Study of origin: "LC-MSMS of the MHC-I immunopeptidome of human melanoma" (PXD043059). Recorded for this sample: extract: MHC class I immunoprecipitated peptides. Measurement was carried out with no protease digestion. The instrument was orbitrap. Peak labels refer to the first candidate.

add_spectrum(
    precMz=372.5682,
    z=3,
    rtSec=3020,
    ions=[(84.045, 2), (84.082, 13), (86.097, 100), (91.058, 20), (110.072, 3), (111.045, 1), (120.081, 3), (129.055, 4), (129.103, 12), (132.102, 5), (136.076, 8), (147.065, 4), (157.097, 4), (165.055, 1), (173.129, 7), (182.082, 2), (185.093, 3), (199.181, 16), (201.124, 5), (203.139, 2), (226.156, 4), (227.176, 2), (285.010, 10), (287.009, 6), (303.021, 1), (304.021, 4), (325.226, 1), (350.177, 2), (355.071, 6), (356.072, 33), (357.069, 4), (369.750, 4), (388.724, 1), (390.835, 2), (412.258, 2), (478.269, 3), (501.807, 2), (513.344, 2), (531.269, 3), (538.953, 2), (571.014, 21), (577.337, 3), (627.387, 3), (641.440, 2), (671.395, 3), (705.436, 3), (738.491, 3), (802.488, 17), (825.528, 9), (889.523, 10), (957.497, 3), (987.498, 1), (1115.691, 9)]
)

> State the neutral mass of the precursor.
It is 1114.683 Da, since (m/z − 1.00728) × 3 gives that value.

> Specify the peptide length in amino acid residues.
The peptide is 10 residues long.

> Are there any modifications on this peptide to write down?
Yes. Modification entry: oxidation on M8.

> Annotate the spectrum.
132.102 y1 +L
203.139 y2 +A
350.177 y3 +M[Oxidation]
478.269 y4 +K
577.337 y5 +V
705.436 y6 +K
802.488 y7 +P
889.523 y8 +S
501.807 y9++ +I
227.176 b2 +II
513.344 y5-CH4SO
641.440 y6-CH4SO
738.491 y7-CH4SO
825.528 y8-CH4SO
199.181 a2
1115.691 parent
157.097 SP-CO internal
173.129 IS-CO internal
185.093 SP internal
201.124 IS internal
226.156 PK internal
325.226 PKV internal
412.258 SPKV internal
671.395 PKVKM[Oxidation]A internal
84.082 imm K-NH3
86.097 imm L/I

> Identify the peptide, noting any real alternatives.
  IISPKVKM[Oxidation]AL (0.99)

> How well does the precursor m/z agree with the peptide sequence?
The error is +3.9 ppm, given a calculated m/z of 372.5667.

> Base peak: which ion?
The identity of the m/z 86.097 peak is imm L/I: the immonium ion of leucine or isoleucine.

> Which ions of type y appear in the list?
y1, y2, y3, y4, y5, y6, y7, y8 and y9.